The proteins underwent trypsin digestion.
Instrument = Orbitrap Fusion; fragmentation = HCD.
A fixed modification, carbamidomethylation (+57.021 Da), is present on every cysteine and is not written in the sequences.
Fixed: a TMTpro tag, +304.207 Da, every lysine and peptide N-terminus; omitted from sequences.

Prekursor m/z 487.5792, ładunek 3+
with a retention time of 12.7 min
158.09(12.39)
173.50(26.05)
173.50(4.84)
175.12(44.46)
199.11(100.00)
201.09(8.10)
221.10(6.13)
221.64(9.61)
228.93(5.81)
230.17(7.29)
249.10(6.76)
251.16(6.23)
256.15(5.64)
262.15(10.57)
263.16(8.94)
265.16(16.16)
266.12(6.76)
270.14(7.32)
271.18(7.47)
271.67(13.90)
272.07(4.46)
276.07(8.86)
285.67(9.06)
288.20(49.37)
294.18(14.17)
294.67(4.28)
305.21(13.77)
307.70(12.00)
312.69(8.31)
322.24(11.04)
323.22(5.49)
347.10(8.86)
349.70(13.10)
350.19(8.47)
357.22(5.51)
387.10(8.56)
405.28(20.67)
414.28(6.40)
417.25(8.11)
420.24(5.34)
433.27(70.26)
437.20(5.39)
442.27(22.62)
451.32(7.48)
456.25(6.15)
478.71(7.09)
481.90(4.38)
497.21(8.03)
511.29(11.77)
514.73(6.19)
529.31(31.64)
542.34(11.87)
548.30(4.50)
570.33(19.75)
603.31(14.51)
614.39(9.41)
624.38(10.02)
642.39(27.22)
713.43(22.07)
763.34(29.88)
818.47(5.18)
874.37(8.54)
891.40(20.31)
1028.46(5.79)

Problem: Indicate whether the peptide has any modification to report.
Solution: Negative.

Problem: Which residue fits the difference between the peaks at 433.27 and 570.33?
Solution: Taking the difference yields 137.06, in agreement with histidine (H), residue mass 137.06.

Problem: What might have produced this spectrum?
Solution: QHQCDAELR [almost certain]

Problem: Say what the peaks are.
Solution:
- 433.27: b1
- 288.20: y2
- 175.12: y1
- 763.34: y6
- 405.28: a1
- 891.40: y7
- 570.33: b2
- 603.31: y5
- 305.21: intact tag
- 349.70: b3²⁺
- 158.09: y1-NH3
- 542.34: a2
- 285.67: b2²⁺
- 276.07: CD internal
- 347.10: CDA internal
- 874.37: y7-NH3
- 417.25: y3
- 201.09: AE internal
- 271.18: y2-NH3
- 478.71: b5-NH3²⁺
- 266.12: HQ internal
- 514.73: y8²⁺
- 1028.46: y8
- 437.20: y7-H2O²⁺
- 481.90: prec-NH3³⁺

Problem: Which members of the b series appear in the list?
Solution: b1, b2 and b3.

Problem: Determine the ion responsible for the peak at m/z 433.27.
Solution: m/z 433.27 is assigned as b1, that is, the first residue (Q), charge 1+.